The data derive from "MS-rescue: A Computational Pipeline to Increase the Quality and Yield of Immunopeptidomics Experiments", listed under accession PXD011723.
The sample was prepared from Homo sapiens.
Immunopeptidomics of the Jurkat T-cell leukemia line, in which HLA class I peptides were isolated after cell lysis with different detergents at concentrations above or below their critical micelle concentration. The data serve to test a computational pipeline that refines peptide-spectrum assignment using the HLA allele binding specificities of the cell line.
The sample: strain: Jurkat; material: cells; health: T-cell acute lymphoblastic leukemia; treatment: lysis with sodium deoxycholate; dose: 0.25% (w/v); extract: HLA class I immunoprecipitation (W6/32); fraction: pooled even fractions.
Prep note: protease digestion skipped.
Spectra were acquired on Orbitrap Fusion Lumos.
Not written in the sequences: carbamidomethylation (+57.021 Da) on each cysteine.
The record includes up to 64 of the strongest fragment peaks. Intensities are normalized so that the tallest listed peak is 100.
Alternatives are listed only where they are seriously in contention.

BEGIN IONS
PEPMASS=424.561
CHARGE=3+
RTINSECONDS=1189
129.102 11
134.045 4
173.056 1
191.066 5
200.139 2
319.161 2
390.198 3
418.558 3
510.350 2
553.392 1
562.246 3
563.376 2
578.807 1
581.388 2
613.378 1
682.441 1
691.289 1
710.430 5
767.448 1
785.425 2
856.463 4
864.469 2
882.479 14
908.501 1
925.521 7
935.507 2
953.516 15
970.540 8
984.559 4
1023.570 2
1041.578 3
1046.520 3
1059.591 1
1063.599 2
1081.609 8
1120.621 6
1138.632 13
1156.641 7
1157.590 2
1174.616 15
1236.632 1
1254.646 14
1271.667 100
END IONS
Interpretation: PKRKAEGDAKGD
Estimated probability: 0.99
Mods: none; Calculated mass: 1270.6630 Da; Explained intensity: 79%; Bonds covered: 10 of 11; Protein: Non-histone chromosomal protein HMG-17 (HMGN2, P05204); Observed mass: 1270.661 Da; Order not shown by the fragments: R3-K4
Marked peaks: 134.05: y1, 191.07: y2, 319.16: y3, 390.20: y4, 562.25: y6, 691.29: y7, 1046.52: y10, 1174.62: y11, 510.35: b4, 581.39: b5, 710.43: b6, 767.45: b7, 882.48: b8, 953.52: b9, 1081.61: b10, 1138.63: b11, 173.06: y2-H2O, 1157.59: y11-NH3, 578.81: y11-H2O^2, 563.38: b5-H2O, 864.47: b8-H2O, 935.51: b9-H2O, 1063.60: b10-H2O, 1120.62: b11-H2O, 553.39: a5, 925.52: a9, 418.56: parent-H2O^3, 1271.67: parent, 200.14: internal KA